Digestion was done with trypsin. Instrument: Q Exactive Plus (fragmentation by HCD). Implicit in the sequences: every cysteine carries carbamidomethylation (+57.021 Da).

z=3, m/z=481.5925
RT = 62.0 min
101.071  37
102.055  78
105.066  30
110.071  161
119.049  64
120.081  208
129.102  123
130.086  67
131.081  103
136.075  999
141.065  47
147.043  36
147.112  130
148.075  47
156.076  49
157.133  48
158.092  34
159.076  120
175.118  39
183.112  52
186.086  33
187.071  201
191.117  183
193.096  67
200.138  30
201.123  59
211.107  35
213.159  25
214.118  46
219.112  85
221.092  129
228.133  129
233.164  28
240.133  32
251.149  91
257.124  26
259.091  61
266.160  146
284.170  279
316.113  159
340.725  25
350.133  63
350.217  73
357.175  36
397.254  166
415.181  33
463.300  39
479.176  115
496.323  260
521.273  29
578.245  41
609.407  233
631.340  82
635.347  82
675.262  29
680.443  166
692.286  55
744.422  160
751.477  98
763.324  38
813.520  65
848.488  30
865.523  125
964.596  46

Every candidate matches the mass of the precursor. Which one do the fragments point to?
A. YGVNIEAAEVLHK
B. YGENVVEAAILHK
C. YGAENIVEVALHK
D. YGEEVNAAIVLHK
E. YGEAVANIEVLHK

Candidate D, YGEEVNAAIVLHK.

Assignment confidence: 99%
Peak annotations: imm E (102.055), imm H (110.071), y1-H2O (129.102), y1-NH3 (130.086), imm Y (136.075), y1 (147.112), int. NA-CO (158.092), int. GE-CO (159.076), int. NA (186.086), int. GE (187.071), a2 (193.096), int. IV (213.159), int. VN (214.118), b2 (221.092), int. LH (251.149), int. NAA (257.124), int. EE (259.091), y2-H2O (266.160), y2 (284.170), int. GEE (316.113), y6²⁺ (340.725), b3 (350.133), int. VLH (350.217), y3 (397.254), int. GEEV (415.181), int. IVLH (463.300), b4 (479.176), y4 (496.323), b5 (578.245), y5 (609.407), y12-H2O²⁺ (631.340), b6-NH3 (675.262), y6 (680.443), b6 (692.286), y7 (751.477), b7 (763.324), y8 (865.523), y9 (964.596)